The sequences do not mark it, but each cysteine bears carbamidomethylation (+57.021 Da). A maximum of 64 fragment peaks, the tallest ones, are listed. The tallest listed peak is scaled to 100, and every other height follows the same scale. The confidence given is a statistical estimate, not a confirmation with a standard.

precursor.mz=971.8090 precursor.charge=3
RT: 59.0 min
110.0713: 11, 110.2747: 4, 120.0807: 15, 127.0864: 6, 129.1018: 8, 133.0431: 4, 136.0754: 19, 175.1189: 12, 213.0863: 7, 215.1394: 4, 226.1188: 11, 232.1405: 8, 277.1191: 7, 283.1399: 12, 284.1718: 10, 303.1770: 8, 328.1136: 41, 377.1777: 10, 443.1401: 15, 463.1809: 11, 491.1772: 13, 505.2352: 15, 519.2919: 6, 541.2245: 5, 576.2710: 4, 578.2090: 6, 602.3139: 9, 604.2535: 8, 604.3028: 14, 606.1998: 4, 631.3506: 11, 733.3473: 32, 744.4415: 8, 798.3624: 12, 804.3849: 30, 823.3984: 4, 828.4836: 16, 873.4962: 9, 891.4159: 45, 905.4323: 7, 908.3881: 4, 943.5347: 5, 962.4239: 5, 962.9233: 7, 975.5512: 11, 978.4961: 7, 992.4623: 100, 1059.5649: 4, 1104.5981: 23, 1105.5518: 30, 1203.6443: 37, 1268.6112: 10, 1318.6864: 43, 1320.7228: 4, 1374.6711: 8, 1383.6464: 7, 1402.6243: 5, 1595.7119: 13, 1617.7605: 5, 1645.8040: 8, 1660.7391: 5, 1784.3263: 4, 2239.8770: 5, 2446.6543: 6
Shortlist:
1. KTLLGSEVFEVDPDDYITSAEVQSDR - very high
PTMs: none | Molecular formula: C126H197N31O48 | Precursor mass error: +4.3 ppm | Share of listed intensity explained: 66% | Backbone bonds with an ion: 15 of 25 | Residues whose order the peaks leave open: K1-V8, V11-D12, P13-D14, S24-D25
Peaks accounted for:
120.0807 imm. F
136.0754 imm. Y
175.1189 y(1)
213.0863 internal DP
215.1394 internal TL
277.1191 internal FE
328.1136 internal DPD
377.1777 y(3)
443.1401 internal DPDD
491.1772 internal PDDY
505.2352 y(4)
604.3028 y(5)
733.3473 y(6)
798.3624 y(14)++
804.3849 y(7)
823.3984 b(15)++
828.4836 b(8)
891.4159 y(8)
975.5512 b(9)
992.4623 y(9)
1104.5981 b(10)
1105.5518 y(10)
1268.6112 y(11)
1318.6864 b(12)
1383.6464 y(12)
1595.7119 y(14)
1645.8040 b(15)

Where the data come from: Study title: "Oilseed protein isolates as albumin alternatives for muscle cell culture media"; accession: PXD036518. The study tests bulk oilseed protein isolates from rapeseed, cottonseed and soybean as cheap replacements for recombinant albumin in serum-free media for bovine muscle stem cells. The isolates were characterized by shotgun proteomics to relate their protein composition to their function in culture. Sample conditions: organism: Brassica napus; material: rapeseed protein isolate; extract: alkaline extraction, acid precipitation, soluble at pH 7.2, ultrafiltration 3 kDa. The protease used was trypsin. MS instrument: Orbitrap Exploris 480 | fragmentation: HCD.